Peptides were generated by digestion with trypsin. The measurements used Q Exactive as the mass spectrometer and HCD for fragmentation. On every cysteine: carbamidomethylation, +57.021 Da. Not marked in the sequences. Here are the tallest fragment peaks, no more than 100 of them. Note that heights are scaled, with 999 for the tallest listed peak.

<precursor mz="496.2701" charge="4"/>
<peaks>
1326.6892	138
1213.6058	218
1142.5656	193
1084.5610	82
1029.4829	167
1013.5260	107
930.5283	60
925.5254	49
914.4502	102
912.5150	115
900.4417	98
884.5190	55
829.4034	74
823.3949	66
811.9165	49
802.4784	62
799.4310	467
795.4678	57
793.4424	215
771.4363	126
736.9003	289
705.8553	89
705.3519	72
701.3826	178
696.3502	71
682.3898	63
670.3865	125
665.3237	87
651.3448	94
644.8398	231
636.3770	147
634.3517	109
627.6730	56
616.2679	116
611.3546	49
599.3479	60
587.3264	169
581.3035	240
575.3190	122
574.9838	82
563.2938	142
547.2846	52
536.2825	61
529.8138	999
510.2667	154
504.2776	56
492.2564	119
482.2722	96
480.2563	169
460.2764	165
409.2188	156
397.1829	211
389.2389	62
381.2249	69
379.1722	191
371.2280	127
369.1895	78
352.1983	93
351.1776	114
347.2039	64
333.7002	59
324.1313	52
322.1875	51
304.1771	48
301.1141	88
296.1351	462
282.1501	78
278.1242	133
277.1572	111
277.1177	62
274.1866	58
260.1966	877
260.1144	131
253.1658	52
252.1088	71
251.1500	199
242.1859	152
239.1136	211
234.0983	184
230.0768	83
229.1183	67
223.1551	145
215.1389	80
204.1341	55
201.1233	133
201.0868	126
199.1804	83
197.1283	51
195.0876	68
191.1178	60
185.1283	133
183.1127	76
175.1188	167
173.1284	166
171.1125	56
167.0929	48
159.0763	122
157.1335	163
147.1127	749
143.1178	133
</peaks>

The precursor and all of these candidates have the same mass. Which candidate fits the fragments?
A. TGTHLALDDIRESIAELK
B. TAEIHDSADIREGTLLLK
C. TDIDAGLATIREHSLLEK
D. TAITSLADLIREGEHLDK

A, sequence TGTHLALDDIRESIAELK. Matched b and y fragment ions: 17 for A, 3 for B, 3 for C and 3 for D.

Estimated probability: 99%
Annotated peaks: y1 at 147.11 | y2 at 260.20 | y3 at 389.24 | y4 at 460.28 | y9++ at 529.81 | y10++ at 587.33 | y11++ at 644.84 | y12++ at 701.38 | y13++ at 736.90 | y14++ at 793.44 | y15+++ at 574.98 | y17+++ at 627.67 | b2 at 159.08 | b4 at 397.18 | b5 at 510.27 | b6 at 581.30 | b13++ at 705.35 | y2-H2O at 242.19 | y3-H2O at 371.23 | y6-NH3++ at 322.19 | b4-H2O at 379.17 | b5-H2O at 492.26 | b6-H2O at 563.29 | b6-H2O++ at 282.15 | b13-H2O++ at 696.35 | a4 at 369.19 | a5 at 482.27 | internal-LA-CO at 157.13 | internal-SI-CO at 173.13 | internal-SI-H2O at 183.11 | internal-LA at 185.13 | internal-AE at 201.09 | internal-SI at 201.12 | internal-HL-CO at 223.16 | internal-LD at 229.12 | internal-TH at 239.11 | internal-HL at 251.15 | internal-GTH-H2O at 278.12 | internal-GTH at 296.14 | internal-THL at 352.20 | internal-GTHL at 409.22 | y15+++ isotope at 575.32 | b13++ isotope at 705.86